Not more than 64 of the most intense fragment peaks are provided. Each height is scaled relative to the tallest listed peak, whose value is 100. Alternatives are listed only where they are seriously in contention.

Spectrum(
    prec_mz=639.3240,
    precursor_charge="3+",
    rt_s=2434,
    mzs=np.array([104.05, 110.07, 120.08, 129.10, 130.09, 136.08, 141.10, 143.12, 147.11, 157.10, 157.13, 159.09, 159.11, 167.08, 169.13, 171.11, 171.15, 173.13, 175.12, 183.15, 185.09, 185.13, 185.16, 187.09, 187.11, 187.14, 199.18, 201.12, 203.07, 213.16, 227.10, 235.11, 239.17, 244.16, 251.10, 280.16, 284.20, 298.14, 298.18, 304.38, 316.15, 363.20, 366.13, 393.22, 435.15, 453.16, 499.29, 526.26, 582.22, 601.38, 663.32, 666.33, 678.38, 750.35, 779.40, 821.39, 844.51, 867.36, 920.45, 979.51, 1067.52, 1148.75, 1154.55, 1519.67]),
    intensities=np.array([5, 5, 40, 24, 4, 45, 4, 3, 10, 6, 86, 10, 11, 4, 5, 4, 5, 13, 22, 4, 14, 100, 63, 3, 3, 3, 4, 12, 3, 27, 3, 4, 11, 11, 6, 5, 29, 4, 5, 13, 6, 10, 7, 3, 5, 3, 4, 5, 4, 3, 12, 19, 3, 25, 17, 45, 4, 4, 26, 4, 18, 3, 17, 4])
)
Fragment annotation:
b2	185.13
a2	157.13
LV-CO internal	185.16
y7	821.39
immonium Y	136.08
immonium F	120.08
b3	284.20
LV internal	213.16
y8	920.45
y6	750.35
y1	175.12
y9	1067.52
y10	1154.55
IS-CO internal	173.13
y5	663.32
IS internal	201.12
y3	363.20
SDY internal	366.13
YS internal	251.10
ISD internal	316.15
immonium H	110.07
y4	526.26
y13	1519.67
SF internal	235.11
ISD-H2O internal	298.14
VA internal	171.11
SD internal	203.07
SDYS internal	453.16
VA-CO internal	143.12
Top hit: ALVISDYSFVASHYTSR
Reliability: almost certain
Other candidates: n/a
Mods: none; Elemental formula: C87H130N22O27; Error: +1.4 ppm; Explained intensity: 73%; Residues whose order the peaks leave open: A1-L2, S5-Y7, T15-S16

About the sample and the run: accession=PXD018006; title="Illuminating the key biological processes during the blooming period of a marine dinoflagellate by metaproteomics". Species sampled: Prorocentrum donghaiense. Recorded for this sample: material: cells (field phytoplankton); setting: coastal sea, dinoflagellate bloom area; extract: tryptic peptides, high-pH reversed-phase fraction. The peptides come from proteins digested with trypsin. Precursors were fragmented using HCD; instrument: Q Exactive HF.